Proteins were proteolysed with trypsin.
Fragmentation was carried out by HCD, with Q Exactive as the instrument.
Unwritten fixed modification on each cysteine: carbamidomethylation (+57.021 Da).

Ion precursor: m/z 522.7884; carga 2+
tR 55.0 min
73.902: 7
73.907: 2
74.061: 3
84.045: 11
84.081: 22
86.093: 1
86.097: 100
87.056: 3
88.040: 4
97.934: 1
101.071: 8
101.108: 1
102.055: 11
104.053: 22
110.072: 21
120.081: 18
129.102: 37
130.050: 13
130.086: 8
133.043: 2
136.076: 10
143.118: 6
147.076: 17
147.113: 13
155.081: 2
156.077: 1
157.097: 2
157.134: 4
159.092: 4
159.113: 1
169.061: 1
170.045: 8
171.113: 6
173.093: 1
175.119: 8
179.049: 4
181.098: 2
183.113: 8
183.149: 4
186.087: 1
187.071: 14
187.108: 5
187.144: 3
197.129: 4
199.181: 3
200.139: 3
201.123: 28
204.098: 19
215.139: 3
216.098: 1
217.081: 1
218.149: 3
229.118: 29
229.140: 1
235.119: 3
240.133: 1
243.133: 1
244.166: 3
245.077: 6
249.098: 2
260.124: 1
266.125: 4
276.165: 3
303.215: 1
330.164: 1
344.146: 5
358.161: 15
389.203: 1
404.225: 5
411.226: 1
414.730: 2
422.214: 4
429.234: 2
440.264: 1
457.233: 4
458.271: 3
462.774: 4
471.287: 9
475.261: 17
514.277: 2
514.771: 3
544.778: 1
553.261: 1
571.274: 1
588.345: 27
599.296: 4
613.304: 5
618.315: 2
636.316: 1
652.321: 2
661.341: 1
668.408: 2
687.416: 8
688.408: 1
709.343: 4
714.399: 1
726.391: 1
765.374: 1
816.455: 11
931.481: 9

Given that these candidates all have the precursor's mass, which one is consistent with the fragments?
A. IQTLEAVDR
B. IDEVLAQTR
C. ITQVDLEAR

Answer: B, IDEVLAQTR. Series b and y, matched ions: 2 for A, 11 for B and 3 for C.

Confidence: secure, 99%
Assignments:
86.097: immonium L/I
229.118: b2
201.123: a2
588.345: y5
475.261: y4
358.161: b3
102.055: immonium E
816.455: y7
84.045: immonium E-H2O
931.481: y8
175.119: y1
101.071: immonium Q
687.416: y6
344.146: internal-DEV
404.225: y3
88.040: immonium D
457.233: b4
276.165: y2
74.061: immonium T
514.277: p-NH3(2+)
429.234: a4
330.164: a3